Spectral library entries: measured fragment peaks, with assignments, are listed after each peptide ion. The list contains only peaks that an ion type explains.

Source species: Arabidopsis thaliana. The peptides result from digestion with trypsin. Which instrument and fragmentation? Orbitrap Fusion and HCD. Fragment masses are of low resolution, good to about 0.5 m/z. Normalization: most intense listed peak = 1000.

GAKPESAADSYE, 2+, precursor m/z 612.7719
1. Mz=311.2 y=810 annotation=y2
2. Mz=414.4 y=131 annotation=b9 2+
3. Mz=483.3 y=117 annotation=b5
4. Mz=495.3 y=70 annotation=y4-H2O
5. Mz=513.3 y=85 annotation=y4
6. Mz=570.3 y=104 annotation=b6
7. Mz=584.4 y=119 annotation=y5
8. Mz=623.5 y=119 annotation=b7-H2O
9. Mz=641.5 y=470 annotation=b7
10. Mz=694.5 y=71 annotation=b8-H2O
11. Mz=712.5 y=400 annotation=b8
12. Mz=713.4 y=131 annotation=b8 isotope
13. Mz=809.6 y=161 annotation=b9-H2O
14. Mz=827.6 y=561 annotation=b9
15. Mz=828.6 y=194 annotation=b9 isotope
16. Mz=886.6 y=111 annotation=a10
17. Mz=896.6 y=860 annotation=b10-H2O
18. Mz=897.7 y=376 annotation=b10-H2O isotope
19. Mz=914.6 y=1000 annotation=b10
20. Mz=915.7 y=546 annotation=b10 isotope
21. Mz=968.6 y=95 annotation=y9
22. Mz=1049.7 y=74 annotation=a11
23. Mz=1059.7 y=96 annotation=b11-H2O
24. Mz=1077.7 y=270 annotation=b11
25. Mz=1078.7 y=139 annotation=b11 isotope
Est. probability: 99%

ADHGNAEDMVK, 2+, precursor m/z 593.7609
1. Mz=246.2 y=291 annotation=y2
2. Mz=306.2 y=190 annotation=b3-H2O
3. Mz=324.2 y=267 annotation=b3
4. Mz=377.3 y=263 annotation=y3
5. Mz=381.4 y=110 annotation=b4
6. Mz=474.3 y=81 annotation=y4-H2O
7. Mz=492.3 y=172 annotation=y4
8. Mz=495.4 y=131 annotation=b5
9. Mz=500.9 y=1000 annotation=y9 2+
10. Mz=566.4 y=147 annotation=b6
11. Mz=584.9 y=546 annotation=precursor-H2O 2+
12. Mz=692.4 y=137 annotation=y6
13. Mz=695.4 y=114 annotation=b7
14. Mz=792.5 y=107 annotation=b8-H2O
15. Mz=793.4 y=124 annotation=b8-NH3
16. Mz=806.5 y=190 annotation=y7
17. Mz=810.5 y=626 annotation=b8
18. Mz=811.5 y=234 annotation=b8 isotope
19. Mz=863.6 y=695 annotation=y8
20. Mz=864.6 y=265 annotation=y8 isotope
21. Mz=923.6 y=95 annotation=b9-H2O
22. Mz=941.5 y=371 annotation=b9
23. Mz=942.6 y=244 annotation=b9 isotope
24. Mz=1040.6 y=118 annotation=b10
Est. probability: 99%

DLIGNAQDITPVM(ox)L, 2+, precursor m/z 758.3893
1. Mz=201.1 y=349 annotation=a2
2. Mz=229.1 y=388 annotation=b2
3. Mz=279.2 y=1000 annotation=y2
4. Mz=342.2 y=188 annotation=b3
5. Mz=399.2 y=146 annotation=b4
6. Mz=475.3 y=971 annotation=y4
7. Mz=476.3 y=196 annotation=y4 isotope
8. Mz=496.2 y=216 annotation=b5-NH3
9. Mz=567.3 y=146 annotation=b6-NH3
10. Mz=576.4 y=425 annotation=y5
11. Mz=577.4 y=217 annotation=y5 isotope
12. Mz=584.4 y=266 annotation=b6
13. Mz=585.4 y=127 annotation=b6 isotope
14. Mz=712.3 y=176 annotation=b7
15. Mz=827.6 y=174 annotation=b8
16. Mz=1041.7 y=149 annotation=b10
Est. probability: 99%

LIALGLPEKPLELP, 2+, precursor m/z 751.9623
1. Mz=211.3 y=52 annotation=y2-H2O
2. Mz=227.2 y=458 annotation=b2
3. Mz=229.2 y=150 annotation=y2
4. Mz=298.3 y=383 annotation=b3
5. Mz=340.3 y=146 annotation=y3-H2O
6. Mz=383.3 y=73 annotation=a4
7. Mz=411.3 y=53 annotation=b4
8. Mz=440.3 y=172 annotation=a5
9. Mz=450.3 y=48 annotation=b5-H2O
10. Mz=453.3 y=186 annotation=y4-H2O
11. Mz=468.4 y=451 annotation=b5
12. Mz=469.3 y=96 annotation=b5 isotope
13. Mz=553.6 y=141 annotation=a6
14. Mz=568.4 y=105 annotation=y5
15. Mz=581.5 y=276 annotation=b6
16. Mz=582.5 y=53 annotation=b6 isotope
17. Mz=694.5 y=407 annotation=b13 2+
18. Mz=696.5 y=83 annotation=y6
19. Mz=789.6 y=54 annotation=b8-H2O
20. Mz=807.6 y=1000 annotation=b8
21. Mz=808.6 y=476 annotation=b8 isotope
22. Mz=922.7 y=438 annotation=y8
23. Mz=923.7 y=206 annotation=y8 isotope
24. Mz=1092.7 y=95 annotation=y10
25. Mz=1205.9 y=48 annotation=y11
26. Mz=1274.9 y=192 annotation=b12
27. Mz=1275.9 y=130 annotation=b12 isotope
28. Mz=1388.1 y=64 annotation=b13
29. Mz=1389.1 y=52 annotation=b13 isotope
Est. probability: 99%

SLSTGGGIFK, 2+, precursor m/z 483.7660
1. Mz=201.1 y=314 annotation=b2
2. Mz=270.1 y=51 annotation=b3-H2O
3. Mz=276.2 y=44 annotation=y2-H2O
4. Mz=288.3 y=47 annotation=b3
5. Mz=294.2 y=289 annotation=y2
6. Mz=464.4 y=48 annotation=y4
7. Mz=521.4 y=91 annotation=y5
8. Mz=578.5 y=368 annotation=y6
9. Mz=679.4 y=226 annotation=y7
10. Mz=680.4 y=85 annotation=y7 isotope
11. Mz=748.5 y=82 annotation=y8-H2O
12. Mz=766.6 y=1000 annotation=y8
13. Mz=767.6 y=380 annotation=y8 isotope
Est. probability: 99%